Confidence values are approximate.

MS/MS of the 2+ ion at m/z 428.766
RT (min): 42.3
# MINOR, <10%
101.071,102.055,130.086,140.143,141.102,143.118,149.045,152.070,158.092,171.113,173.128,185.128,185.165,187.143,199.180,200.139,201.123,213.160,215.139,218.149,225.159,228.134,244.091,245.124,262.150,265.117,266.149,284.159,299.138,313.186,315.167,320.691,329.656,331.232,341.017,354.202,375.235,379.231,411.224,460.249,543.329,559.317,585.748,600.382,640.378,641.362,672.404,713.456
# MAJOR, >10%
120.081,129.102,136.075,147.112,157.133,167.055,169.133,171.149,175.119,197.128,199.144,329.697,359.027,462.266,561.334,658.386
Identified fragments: y1+ at 175.119 | y2+ at 262.150 | y3+ at 375.235 | y4+ at 462.266 | y5+ at 561.334 | y6+ at 658.386 | y6++ at 329.697 | y7++ at 379.231 | b2+ at 199.144 | y1-NH3+ at 158.092 | y2-NH3+ at 245.124 | y5-H2O+ at 543.329 | y6-H2O+ at 640.378 | y6-NH3+ at 641.362 | y6-H2O++ at 320.691 | a2+ at 171.149 | int VP-CO at 169.133 | int SI-CO at 173.128 | int VP at 197.128 | int SI at 201.123 | int PVS-H2O at 266.149 | int PVS at 284.159
Match: VVPVSISR
Confidence: high
Modifications: none
Molecular formula: C38H69N11O11
Calculated mass: 855.5178 Da
Observed mass: 855.517 Da
Stretches of unproven order: none

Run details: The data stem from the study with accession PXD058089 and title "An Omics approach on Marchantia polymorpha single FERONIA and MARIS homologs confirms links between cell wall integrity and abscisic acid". Source species: Marchantia polymorpha. Conditions of this sample: run type: fraction series; material: thallus with rhizoids; pooled conditions: Tak-1, Tak-2, Mpfer-1, Mpmri-1; extract: strong cation exchange fractionation; fraction: SCX fraction 5. For digestion, trypsin was used. The spectra come from Q Exactive Plus, and fragmentation was by HCD.